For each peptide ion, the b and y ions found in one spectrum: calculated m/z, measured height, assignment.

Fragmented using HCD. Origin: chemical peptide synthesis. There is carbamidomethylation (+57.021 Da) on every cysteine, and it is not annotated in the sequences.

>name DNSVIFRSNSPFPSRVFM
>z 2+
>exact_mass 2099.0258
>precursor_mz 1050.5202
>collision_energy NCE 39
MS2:
150.0583/0.056 = y1
230.0771/0.667 = b2
297.1267/0.194 = y2
317.1092/0.694 = b3
416.1776/0.361 = b4
529.2617/0.139 = b5
552.2963/0.083 = y4
639.3283/0.056 = y5
712.8588/0.056 = y12²⁺
736.3810/0.361 = y6
786.3930/0.083 = y13²⁺
832.4312/0.139 = b7
842.9351/0.056 = y14²⁺
852.9263/0.306 = b15²⁺
883.4495/0.083 = y7
892.4692/0.028 = y15²⁺
902.4604/0.056 = b16²⁺
919.4632/0.056 = b8
935.9853/0.056 = y16²⁺
975.9947/0.111 = b17²⁺
980.5023/0.361 = y8
993.0067/1.000 = y17²⁺
1033.5061/0.111 = b9
1067.5343/0.167 = y9
1120.5382/0.167 = b10
1181.5771/0.083 = y10
1268.6093/0.250 = y11
1364.6593/0.194 = b12

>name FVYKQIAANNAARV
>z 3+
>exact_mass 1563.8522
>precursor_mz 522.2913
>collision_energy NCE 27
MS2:
118.0863/0.020 = y1
247.1441/0.540 = b2
265.6559/0.030 = y5²⁺
274.1874/0.070 = y2
322.6774/0.100 = y6²⁺
333.6841/0.030 = b5²⁺
345.2245/0.480 = y3
358.1959/0.070 = y7²⁺
390.2262/0.090 = b6²⁺
393.7145/0.030 = y8²⁺
410.2074/0.040 = b3
416.2616/0.530 = y4
425.7447/0.190 = b7²⁺
461.2633/0.060 = b8²⁺
514.2858/0.040 = y10²⁺
518.2847/0.060 = b9²⁺
530.3045/0.580 = y5
538.3024/0.070 = b4
575.3062/0.110 = b10²⁺
578.3333/0.130 = y11²⁺
610.8248/0.060 = b11²⁺
644.3475/0.640 = y6
646.3433/0.020 = b12²⁺
659.8649/1.000 = y12²⁺
666.3610/0.250 = b5
709.3992/0.120 = y13²⁺
715.3846/0.610 = y7
779.4450/0.280 = b6
786.4217/0.230 = y8
850.4822/0.230 = b7
899.5057/0.090 = y9
921.5193/0.150 = b8
1027.5643/0.100 = y10
1035.5621/0.030 = b9

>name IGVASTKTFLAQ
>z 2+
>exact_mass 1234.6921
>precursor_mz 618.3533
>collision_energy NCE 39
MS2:
147.0764/1.000 = y1
171.1128/0.510 = b2
218.1135/0.490 = y2
270.1812/0.290 = b3
331.1976/0.040 = y3
341.2183/0.050 = b4
428.2504/0.010 = b5
448.2478/0.020 = y8²⁺
478.2660/0.030 = y4
579.3137/0.010 = y5
657.3930/0.020 = b7
707.4086/0.040 = y6
758.4407/0.040 = b8
808.4564/0.030 = y7
895.4883/0.030 = y8
905.5091/0.050 = b9
966.5255/0.040 = y9
1018.5931/0.010 = b10
1122.6154/0.020 = y11

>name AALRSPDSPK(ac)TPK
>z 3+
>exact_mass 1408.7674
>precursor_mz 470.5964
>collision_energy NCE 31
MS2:
143.0815/0.280 = b2
147.1128/0.090 = y1
244.1656/0.460 = y2
256.1656/0.010 = b3
306.6894/0.490 = y5²⁺
345.2133/0.190 = y3
350.2054/0.080 = y6²⁺
356.1928/0.060 = b7²⁺
399.7089/0.060 = b8²⁺
412.2667/0.060 = b4
456.2453/0.070 = y8²⁺
499.2987/0.110 = b5
515.3188/0.180 = y4
577.8118/0.150 = y10²⁺
596.3515/0.010 = b6
612.3715/0.600 = y5
634.3539/1.000 = y11²⁺
669.8724/0.530 = y12²⁺
699.4036/0.290 = y6
711.3784/0.450 = b7
798.4105/0.170 = b8
814.4305/0.060 = y7
911.4833/0.040 = y8
998.5153/0.030 = y9